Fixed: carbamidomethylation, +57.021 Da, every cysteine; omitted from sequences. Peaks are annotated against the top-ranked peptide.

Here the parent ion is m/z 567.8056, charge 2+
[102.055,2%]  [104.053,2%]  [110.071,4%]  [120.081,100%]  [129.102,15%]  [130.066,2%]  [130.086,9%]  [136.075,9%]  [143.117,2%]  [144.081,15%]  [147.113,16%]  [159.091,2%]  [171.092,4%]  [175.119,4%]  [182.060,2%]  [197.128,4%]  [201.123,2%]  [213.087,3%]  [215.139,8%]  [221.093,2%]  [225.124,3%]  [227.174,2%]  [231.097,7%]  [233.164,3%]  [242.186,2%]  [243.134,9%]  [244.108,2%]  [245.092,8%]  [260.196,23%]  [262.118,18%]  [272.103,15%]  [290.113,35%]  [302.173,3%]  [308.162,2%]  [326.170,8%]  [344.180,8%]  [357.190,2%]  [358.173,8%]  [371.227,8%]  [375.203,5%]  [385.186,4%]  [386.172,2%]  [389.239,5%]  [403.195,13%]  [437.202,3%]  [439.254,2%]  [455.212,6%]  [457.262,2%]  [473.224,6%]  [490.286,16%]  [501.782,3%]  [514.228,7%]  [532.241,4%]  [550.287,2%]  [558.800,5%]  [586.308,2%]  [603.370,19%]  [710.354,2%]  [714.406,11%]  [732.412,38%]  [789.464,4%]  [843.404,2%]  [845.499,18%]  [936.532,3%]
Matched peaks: 147.113 y1 | 260.196 y2 | 389.239 y3 | 490.286 y4 | 603.370 y5 | 732.412 y6 | 845.499 y7 | 290.113 b2 | 403.195 b3 | 532.241 b4 | 129.102 y1-18 | 130.086 y1-17 | 242.186 y2-18 | 371.227 y3-18 | 714.406 y6-18 | 272.103 b2-18 | 385.186 b3-18 | 386.172 b3-17 | 514.228 b4-18 | 262.118 a2 | 375.203 a3 | 558.800 precursor-18^2 | 197.128 int(LT-18) | 213.087 int(TE-18) | 215.139 int(LT) | 225.124 int(LE-18) | 231.097 int(TE) | 243.134 int(LE) | 326.170 int(ELT-18) | 344.180 int(ELT) | 457.262 int(LELT) | 473.224 int(ELTE) | 102.055 E immonium | 120.081 F immonium
Sequence: (+27.99)-NFLELTELK
Estimated probability: 85%
Next best: none of these (15%)
PTMs: formylation on the N-terminus | Precursor error: -0.2 ppm | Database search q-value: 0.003 | Neutral mass: 1133.597 Da | Order not shown by the fragments: N1-F2

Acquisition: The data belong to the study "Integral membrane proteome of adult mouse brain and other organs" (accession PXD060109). Organism of origin: Mus musculus. Sample details: genotype: wild type; material: forebrain; extract: integral membrane fraction (carbonate-extracted); time: adult. The sample was digested using trypsin.